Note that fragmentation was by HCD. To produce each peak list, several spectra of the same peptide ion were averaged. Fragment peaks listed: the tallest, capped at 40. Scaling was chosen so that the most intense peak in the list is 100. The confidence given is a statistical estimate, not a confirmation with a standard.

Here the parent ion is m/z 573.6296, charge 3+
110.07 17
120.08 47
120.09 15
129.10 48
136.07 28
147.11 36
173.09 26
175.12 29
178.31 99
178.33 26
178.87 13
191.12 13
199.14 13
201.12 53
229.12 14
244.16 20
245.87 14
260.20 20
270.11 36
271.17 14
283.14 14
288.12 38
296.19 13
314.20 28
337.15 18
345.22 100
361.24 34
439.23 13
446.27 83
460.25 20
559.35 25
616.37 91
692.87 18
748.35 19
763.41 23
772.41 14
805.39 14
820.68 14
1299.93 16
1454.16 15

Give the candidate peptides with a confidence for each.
{"ATDIQLAENM[Oxidation]GITGLR": "almost certain"}

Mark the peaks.
b(2) 173.09
y(1) 175.12
DI-CO internal 201.12
DI internal 229.12
b(3)-H2O 270.11
y(2)-NH3 271.17
b(3) 288.12
y(3) 345.22
y(8)++ 439.23
y(4) 446.27
y(5) 559.35
y(6) 616.37

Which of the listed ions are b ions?
b2 and b3.

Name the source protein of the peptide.
Histidine biosynthesis bifunctional protein HisB (hisB, P06987), residues 132 to 147.

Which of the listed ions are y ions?
y1, y3, y4, y5, y6 and y8.

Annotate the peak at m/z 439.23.
The m/z 439.23 peak is y(8)++, meaning the last 8 residues (NMGITGLR), charge 2+.